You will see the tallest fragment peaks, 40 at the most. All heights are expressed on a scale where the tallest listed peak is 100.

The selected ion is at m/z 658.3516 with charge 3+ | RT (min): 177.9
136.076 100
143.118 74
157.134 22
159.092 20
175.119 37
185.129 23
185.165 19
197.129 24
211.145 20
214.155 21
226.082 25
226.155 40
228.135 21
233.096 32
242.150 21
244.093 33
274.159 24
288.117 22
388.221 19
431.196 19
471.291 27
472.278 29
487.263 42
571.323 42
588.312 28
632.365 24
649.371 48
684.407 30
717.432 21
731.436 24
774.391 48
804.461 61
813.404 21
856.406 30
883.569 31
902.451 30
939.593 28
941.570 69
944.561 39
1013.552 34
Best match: NQGGLGDINYPLVADLK(+58.01)K 0.35
Precursor neutral mass: 1972.033 Da
Peaks accounted for: imm. Y 136.076, b2-NH3+ 226.082, int(GGL) 228.135, y8++ 471.291, y5+ 632.365, y6+ 731.436, y8+ 941.570

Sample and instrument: Proteolysis was carried out with trypsin. These are HCD spectra acquired on Q Exactive.